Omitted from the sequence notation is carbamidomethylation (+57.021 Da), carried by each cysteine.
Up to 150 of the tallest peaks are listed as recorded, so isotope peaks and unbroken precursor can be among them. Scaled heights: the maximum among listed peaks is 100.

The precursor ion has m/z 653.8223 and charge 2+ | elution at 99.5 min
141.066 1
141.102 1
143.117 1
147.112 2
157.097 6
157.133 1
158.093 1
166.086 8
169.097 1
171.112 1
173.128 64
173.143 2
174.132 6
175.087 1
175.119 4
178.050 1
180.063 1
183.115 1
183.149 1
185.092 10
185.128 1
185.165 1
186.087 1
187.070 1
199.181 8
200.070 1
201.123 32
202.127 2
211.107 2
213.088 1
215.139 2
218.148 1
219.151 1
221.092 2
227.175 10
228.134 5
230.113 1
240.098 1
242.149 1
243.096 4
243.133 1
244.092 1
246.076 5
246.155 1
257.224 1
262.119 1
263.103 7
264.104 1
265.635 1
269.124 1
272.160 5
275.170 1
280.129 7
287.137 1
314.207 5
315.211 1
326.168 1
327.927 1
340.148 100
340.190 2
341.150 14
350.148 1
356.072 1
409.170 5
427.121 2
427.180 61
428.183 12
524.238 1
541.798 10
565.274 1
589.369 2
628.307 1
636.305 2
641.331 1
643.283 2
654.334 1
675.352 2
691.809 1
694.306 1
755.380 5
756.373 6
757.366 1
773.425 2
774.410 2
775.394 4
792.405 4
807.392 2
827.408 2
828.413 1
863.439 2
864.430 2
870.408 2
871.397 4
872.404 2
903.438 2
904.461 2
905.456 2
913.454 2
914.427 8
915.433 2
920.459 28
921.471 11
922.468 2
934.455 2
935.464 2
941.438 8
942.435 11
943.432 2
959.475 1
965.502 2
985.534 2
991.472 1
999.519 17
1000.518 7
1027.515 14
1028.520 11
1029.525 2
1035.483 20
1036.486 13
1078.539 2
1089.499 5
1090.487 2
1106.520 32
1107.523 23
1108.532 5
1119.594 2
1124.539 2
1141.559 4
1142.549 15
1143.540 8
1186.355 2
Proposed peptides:
1. SLADGAREGGLNF (prob. 99%)
Mods: none; Chemical formula: C55H87N17O20; Calculated mass: 1305.6313 Da; Explained intensity: 44%; Cleavages seen: 9 of 12; Protein's organism: Bdellovibrio bacteriovorus
What each peak is: 166.086: y1 | 280.129: y2 | 636.305: y6 | 792.405: y7 | 863.439: y8 | 920.459: y9 | 1035.483: y10 | 1106.520: y11 | 201.123: b2 | 272.160: b3 | 914.427: b10 | 1027.515: b11 | 1141.559: b12 | 262.119: y2-H2O | 263.103: y2-NH3 | 903.438: y9-NH3 | 1089.499: y11-NH3 | 183.115: b2-H2O | 1124.539: b12-NH3 | 173.128: a2 | 999.519: a11 | 228.134: internal GGL | 244.092: internal ADG | 174.132: a2 M+1 | 202.127: b2 M+1 | 264.104: y2-NH3 M+1 | 915.433: b10 M+1 | 1000.518: a11 M+1 | 1028.520: b11 M+1 | 1029.525: b11 M+2 | 1036.486: y10 M+1 | 1107.523: y11 M+1 | 1108.532: y11 M+2

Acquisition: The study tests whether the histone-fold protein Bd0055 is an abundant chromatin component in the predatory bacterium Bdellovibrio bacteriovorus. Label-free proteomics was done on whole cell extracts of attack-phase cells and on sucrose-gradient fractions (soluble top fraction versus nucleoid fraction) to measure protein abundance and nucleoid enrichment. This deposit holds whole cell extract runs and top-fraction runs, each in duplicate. Sample details: organism: Bdellovibrio bacteriovorus; material: cells; extract: whole cell extract; method: Q Exactive, HCD, 120 min gradient. Enzyme used for proteolysis: trypsin. Spectra were acquired by HCD fragmentation.